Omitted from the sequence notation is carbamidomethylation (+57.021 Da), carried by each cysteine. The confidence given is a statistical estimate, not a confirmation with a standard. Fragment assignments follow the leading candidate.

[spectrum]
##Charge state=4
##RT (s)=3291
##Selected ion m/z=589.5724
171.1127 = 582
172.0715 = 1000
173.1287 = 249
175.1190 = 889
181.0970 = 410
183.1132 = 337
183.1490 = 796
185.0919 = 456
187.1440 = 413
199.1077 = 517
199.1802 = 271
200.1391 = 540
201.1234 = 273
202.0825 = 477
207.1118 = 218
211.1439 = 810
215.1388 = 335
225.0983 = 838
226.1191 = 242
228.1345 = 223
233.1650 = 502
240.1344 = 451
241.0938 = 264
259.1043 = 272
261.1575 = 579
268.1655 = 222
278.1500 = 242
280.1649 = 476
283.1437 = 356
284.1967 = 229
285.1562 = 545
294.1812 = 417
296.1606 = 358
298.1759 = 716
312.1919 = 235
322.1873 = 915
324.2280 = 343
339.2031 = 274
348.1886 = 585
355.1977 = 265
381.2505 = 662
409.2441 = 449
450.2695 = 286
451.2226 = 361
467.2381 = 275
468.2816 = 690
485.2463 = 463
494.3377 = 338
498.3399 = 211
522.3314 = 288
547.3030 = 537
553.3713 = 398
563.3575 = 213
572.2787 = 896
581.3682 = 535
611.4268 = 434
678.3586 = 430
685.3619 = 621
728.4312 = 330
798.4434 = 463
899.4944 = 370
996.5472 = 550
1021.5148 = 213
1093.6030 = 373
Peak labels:
m/z 261.1575: y2
m/z 348.1886: y3
m/z 485.2463: y4
m/z 572.2787: y5
m/z 685.3619: y6
m/z 798.4434: y7
m/z 899.4944: y8
m/z 996.5472: y9
m/z 1093.6030: y10
m/z 547.3030: y10++
m/z 185.0919: b2
m/z 298.1759: b3
m/z 468.2816: b5
m/z 581.3682: b6
m/z 728.4312: b7
m/z 467.2381: y4-H2O
m/z 280.1649: b3-H2O
m/z 450.2695: b5-H2O
m/z 563.3575: b6-H2O
m/z 553.3713: a6
m/z 241.0938: internal-GSN-H2O
m/z 259.1043: internal-GSN
m/z 278.1500: internal-PPT-H2O
m/z 284.1967: internal-LLG
m/z 294.1812: internal-PTI-H2O
m/z 296.1606: internal-PPT
m/z 312.1919: internal-PTI
m/z 324.2280: internal-PLL
m/z 381.2505: internal-PLLG
m/z 409.2441: internal-LPPT
m/z 522.3314: internal-PPTII
Proposed sequence: SPLLGIFYGSNLPPTIISHSNK
Est. probability: 99%
Chemical formula: C109H171N27O31 | Monoisotopic mass: 2354.2634 Da | Mass error: -1.2 ppm | Explained intensity: 48% | Stretches of unproven order: S1-P2, L4-G5, Y8-L12, N21-K22

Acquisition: The biological source of the sample is Homo sapiens. Peptides were produced with trypsin as the protease. MS2 fragmentation method: HCD.